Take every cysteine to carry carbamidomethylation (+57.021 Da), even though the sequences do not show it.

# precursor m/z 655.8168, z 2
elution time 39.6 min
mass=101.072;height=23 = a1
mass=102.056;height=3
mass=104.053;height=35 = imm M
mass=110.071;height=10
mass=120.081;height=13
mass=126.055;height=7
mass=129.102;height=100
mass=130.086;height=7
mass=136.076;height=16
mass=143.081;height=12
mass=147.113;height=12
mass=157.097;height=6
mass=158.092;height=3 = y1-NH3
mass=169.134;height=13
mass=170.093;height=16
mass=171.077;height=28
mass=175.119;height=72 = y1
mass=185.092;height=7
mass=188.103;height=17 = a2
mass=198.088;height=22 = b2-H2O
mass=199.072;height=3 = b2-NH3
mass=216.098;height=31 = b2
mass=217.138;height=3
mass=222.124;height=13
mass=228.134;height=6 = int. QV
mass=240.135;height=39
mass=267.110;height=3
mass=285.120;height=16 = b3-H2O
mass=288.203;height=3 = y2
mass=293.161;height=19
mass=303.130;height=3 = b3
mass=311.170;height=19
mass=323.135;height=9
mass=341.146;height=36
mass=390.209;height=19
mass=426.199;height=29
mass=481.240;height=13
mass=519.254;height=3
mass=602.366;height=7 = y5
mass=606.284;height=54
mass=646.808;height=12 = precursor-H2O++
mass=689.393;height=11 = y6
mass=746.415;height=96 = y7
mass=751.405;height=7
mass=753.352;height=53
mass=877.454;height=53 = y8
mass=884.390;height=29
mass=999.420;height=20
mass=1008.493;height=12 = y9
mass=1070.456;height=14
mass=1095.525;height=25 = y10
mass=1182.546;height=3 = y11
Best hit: QSSMMGSSQVIR
ID confidence: 90%
Modifications: none; Molecular formula: C51H91N17O19S2; Calculated mass: 1309.6119 Da; Mass error: +5.5 ppm; Intensity explained: 42%; Stretches of unproven order: S8-V10

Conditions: The sample derives from Arabidopsis thaliana. The sample: strain: Col-0; material: roots; treatment: naphthyl acetic acid; dose: 5 µM; time: 3 days after treatment (17 days growth); medium: 0.3x Murashige and Skoog, 1% sucrose, liquid; extract: anti-GFP co-immunoprecipitation of crosslinked microsomes. Peptides were generated by digestion with trypsin. MS used: Q Exactive.